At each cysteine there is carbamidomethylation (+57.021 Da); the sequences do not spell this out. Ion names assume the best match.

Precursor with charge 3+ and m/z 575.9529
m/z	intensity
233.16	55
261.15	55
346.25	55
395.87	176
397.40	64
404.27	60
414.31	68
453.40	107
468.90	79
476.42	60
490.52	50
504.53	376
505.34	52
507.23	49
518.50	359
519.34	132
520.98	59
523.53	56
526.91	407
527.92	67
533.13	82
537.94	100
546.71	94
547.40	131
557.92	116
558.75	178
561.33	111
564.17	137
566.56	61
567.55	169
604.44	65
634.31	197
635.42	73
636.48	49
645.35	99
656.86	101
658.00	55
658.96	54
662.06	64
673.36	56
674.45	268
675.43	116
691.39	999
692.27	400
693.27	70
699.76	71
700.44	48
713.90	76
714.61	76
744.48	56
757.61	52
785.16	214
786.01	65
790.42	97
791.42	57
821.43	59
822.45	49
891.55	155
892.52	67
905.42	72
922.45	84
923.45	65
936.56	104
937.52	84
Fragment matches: {"y(3) +TQR": 404.27, "y(4) +D": 519.34, "y(5) +D": 634.31, "y(6) +G": 691.39, "y(6)(2+)": 346.25, "y(7) +V": 790.42, "y(7)(2+)": 395.87, "y(8) +D": 905.42, "y(8)(2+)": 453.40, "y(9)(2+) +F": 526.91, "y(11)(2+) +FI": 656.86, "b(4)": 414.31, "b(5) +F": 561.33, "b(6) +I": 674.45, "b(7) +F": 821.43, "b(8) +D": 936.56, "b(8)(2+)": 468.90, "b(9)(2+) +V": 518.50, "b(10)(2+) +G": 546.71, "b(11)(2+) +D": 604.44, "b(12)(2+) +D": 662.06, "y(6)-H2O": 673.36, "b(10)-H2O(2+)": 537.94, "y(5) iso1": 635.42, "b(6) iso1": 675.43, "y(6) iso1": 692.27, "y(7) iso1": 791.42}
Top hit: GKDIFIFDVGDDTQR - 0.99
Molecular formula: C76H116N20O26 | Theoretical neutral mass: 1724.8370 Da | Explained intensity: 57% | Precursor neutral mass: 1724.837 Da

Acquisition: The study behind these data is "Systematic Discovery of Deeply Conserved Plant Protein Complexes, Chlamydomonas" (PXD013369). The sample was sourced from Chlamydomonas reinhardtii. Sample details: run type: fraction series; strain: UTEX 2337 (cell wall-less); material: whole cells; extract: nuclear extract (CelLytic PN kit); method: size exclusion fractionation (BioSep-SEC-s4000), Orbitrap Fusion; fraction: 27. The enzyme used for digestion was trypsin. The fragment scans are low resolution (about ±0.5 m/z).